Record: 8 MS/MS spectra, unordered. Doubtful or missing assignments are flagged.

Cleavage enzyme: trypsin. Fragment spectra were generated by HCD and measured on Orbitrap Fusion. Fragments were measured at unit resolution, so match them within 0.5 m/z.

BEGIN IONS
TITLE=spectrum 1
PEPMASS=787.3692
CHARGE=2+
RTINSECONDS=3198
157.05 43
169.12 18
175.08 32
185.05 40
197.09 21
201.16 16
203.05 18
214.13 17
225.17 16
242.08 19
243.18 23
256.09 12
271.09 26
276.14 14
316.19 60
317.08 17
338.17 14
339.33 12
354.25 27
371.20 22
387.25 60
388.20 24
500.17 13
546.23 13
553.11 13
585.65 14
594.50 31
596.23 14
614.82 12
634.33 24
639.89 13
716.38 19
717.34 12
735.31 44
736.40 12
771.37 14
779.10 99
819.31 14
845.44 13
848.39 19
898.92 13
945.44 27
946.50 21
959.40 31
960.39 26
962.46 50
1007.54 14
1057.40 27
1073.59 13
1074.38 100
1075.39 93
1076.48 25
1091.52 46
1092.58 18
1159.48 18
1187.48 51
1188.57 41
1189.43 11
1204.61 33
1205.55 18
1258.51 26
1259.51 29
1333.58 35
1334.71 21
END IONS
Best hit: ALMAINN(+0.98)EYTNYR
Probability: 70%
Alternatives: ALMAIN(+0.98)NEYTNYR [25%]
Assignments (top candidate): 175.08 is y1; 338.17 is y2; 553.11 is y4; 716.38 is y5; 845.44 is y6; 960.39 is y7; 1074.38 is y8; 1187.48 is y9; 594.50 is y9++; 1258.51 is y10; 185.05 is b2; 316.19 is b3; 387.25 is b4; 500.17 is b5; 1057.40 is y8-NH3; 596.23 is b6-H2O; 157.05 is a2; 717.34 is y5 isotope; 1188.57 is y9 isotope

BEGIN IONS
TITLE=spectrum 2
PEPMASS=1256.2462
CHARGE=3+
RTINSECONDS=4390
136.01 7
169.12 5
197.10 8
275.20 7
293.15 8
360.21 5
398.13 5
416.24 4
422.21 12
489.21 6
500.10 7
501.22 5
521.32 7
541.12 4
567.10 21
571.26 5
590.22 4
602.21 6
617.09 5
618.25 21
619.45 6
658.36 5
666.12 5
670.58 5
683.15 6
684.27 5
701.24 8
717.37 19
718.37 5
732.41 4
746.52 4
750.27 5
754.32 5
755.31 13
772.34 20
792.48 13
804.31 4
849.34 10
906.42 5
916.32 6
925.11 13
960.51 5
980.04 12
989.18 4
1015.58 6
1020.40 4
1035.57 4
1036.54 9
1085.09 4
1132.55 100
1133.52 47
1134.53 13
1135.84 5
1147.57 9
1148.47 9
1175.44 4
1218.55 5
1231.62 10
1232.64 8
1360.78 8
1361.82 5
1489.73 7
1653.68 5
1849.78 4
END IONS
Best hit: unidentified

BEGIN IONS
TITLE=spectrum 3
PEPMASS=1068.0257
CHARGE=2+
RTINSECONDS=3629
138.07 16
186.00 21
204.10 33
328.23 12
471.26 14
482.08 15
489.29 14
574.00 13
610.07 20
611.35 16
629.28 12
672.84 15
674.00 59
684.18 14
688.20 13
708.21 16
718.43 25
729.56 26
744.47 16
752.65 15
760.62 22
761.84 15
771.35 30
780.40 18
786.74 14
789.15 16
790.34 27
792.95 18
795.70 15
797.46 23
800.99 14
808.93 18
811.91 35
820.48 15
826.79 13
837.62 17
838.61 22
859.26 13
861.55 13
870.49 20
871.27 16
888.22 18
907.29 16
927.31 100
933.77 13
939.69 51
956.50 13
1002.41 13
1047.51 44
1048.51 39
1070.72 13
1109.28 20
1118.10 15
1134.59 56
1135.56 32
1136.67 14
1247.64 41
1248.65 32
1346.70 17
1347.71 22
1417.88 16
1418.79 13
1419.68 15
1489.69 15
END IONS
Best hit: EAGAC(+57.02)GTAAVISPIGGIQYN(+0.98)GK
Probability: 98%
Assignments: 204.10 is y2; 482.08 is y4; 780.40 is y7; 1047.51 is y10; 1134.59 is y11; 1247.64 is y12; 1346.70 is y13; 674.00 is y13++; 1417.88 is y14; 795.70 is y16++; 939.69 is y19++; 489.29 is b5; 888.22 is b10; 629.28 is b7-H2O; 771.35 is b9-H2O; 1135.56 is y11 isotope; 1248.65 is y12 isotope; 1418.79 is y14 isotope

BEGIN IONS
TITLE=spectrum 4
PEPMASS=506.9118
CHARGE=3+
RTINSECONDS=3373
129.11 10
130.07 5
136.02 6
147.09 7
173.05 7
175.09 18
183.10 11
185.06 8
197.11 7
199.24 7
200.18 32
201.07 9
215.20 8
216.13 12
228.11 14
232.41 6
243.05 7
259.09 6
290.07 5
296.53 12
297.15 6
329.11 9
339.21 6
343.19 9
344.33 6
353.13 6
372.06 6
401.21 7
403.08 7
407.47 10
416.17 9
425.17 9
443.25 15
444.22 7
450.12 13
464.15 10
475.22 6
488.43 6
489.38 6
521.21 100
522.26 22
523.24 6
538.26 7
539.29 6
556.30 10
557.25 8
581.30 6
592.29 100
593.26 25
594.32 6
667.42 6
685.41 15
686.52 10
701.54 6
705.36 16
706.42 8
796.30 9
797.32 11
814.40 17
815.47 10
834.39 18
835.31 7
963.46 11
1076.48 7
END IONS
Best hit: unidentified

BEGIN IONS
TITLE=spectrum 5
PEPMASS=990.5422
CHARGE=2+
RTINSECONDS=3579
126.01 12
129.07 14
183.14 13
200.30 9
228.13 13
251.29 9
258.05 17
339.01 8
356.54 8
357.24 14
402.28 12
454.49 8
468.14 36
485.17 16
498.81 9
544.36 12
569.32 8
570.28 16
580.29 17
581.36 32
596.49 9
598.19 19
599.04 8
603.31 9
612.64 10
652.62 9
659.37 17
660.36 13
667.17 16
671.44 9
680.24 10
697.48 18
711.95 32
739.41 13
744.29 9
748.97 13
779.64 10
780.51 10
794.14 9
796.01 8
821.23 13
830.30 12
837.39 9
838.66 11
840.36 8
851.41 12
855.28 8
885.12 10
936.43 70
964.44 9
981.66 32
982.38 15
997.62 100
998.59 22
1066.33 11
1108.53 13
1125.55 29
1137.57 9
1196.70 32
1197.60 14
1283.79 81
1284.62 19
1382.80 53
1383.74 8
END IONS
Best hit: not identified

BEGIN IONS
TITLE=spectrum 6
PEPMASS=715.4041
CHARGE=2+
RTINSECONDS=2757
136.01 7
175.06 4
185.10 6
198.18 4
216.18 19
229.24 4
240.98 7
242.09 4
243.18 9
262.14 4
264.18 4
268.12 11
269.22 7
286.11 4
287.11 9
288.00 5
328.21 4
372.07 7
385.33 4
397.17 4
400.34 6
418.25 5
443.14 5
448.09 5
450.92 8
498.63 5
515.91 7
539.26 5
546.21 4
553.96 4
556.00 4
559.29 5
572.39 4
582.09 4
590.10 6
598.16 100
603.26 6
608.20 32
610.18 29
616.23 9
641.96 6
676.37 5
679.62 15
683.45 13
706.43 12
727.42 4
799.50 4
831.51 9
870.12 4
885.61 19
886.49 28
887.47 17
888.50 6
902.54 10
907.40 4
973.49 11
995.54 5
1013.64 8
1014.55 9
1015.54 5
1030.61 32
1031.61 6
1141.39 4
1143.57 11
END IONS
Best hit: NTALGAAN(+0.98)GKLGTLK
Probability: 85%
Assignments: 418.25 is y4; 831.51 is y8; 902.54 is y9; 973.49 is y10; 1030.61 is y11; 515.91 is y11++; 1143.57 is y12; 572.39 is y12++; 608.20 is y13++; 216.18 is b2; 287.11 is b3; 243.18 is y2-NH3; 885.61 is y9-NH3; 1013.64 is y11-NH3; 198.18 is b2-H2O; 995.54 is b11-NH3; 706.43 is prec-H2O++; 1031.61 is y11 isotope

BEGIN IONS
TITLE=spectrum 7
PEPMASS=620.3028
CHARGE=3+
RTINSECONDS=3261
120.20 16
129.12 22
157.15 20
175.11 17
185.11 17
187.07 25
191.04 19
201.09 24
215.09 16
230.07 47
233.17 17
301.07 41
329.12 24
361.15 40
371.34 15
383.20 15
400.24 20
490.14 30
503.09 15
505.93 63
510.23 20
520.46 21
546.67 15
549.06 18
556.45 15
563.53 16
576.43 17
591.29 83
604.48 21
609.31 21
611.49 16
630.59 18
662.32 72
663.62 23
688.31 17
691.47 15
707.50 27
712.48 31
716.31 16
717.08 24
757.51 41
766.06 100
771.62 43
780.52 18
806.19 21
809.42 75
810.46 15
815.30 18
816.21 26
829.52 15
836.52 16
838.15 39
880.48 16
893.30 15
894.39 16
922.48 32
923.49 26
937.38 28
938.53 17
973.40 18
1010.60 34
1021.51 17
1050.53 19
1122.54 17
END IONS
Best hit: GGDVVGDHTVLFASE(+14.02)GER
Probability: 75%
Assignments: 175.11 is y1; 361.15 is y3; 591.29 is y5; 662.32 is y6; 809.42 is y7; 922.48 is y8; 1021.51 is y9; 1122.54 is y10; 630.59 is y11++; 688.31 is y12++; 716.31 is y13++; 766.06 is y14++; 815.30 is y15++; 230.07 is b3; 329.12 is b4; 937.38 is b10; 1050.53 is b11; 157.15 is y1-H2O; 707.50 is y13-H2O++; 400.24 is a5; 120.20 is F immonium; 810.46 is y7 isotope; 938.53 is b10 isotope

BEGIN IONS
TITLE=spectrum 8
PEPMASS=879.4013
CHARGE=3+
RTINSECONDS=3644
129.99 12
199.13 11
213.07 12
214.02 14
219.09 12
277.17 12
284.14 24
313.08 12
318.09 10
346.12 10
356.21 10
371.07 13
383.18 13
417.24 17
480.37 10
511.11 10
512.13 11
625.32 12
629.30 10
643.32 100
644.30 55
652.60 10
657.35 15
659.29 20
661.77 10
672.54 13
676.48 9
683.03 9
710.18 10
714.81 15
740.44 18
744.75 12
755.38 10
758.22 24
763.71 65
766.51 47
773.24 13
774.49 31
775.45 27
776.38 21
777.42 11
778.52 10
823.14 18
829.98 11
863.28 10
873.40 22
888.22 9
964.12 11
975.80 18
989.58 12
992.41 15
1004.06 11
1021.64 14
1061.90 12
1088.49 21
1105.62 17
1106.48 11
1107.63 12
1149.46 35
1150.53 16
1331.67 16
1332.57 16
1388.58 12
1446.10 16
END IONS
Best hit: TTDVTGNC(+71.04)ELPEGVEM(+15.99)VMPGDNIK
Probability: 65%
Assignments: 643.32 is y6; 774.49 is y7; 873.40 is y8; 1149.46 is y10; 766.51 is y14++; 823.14 is y15++; 318.09 is b3; 417.24 is b4; 863.28 is b8; 992.41 is b9; 1105.62 is b10; 1331.67 is b12; 1388.58 is b13; 744.75 is b14++; 356.21 is y3-H2O; 1088.49 is b10-NH3; 657.35 is b12-H2O++; 644.30 is y6 isotope; 1106.48 is b10 isotope; 1150.53 is y10 isotope; 1332.57 is b12 isotope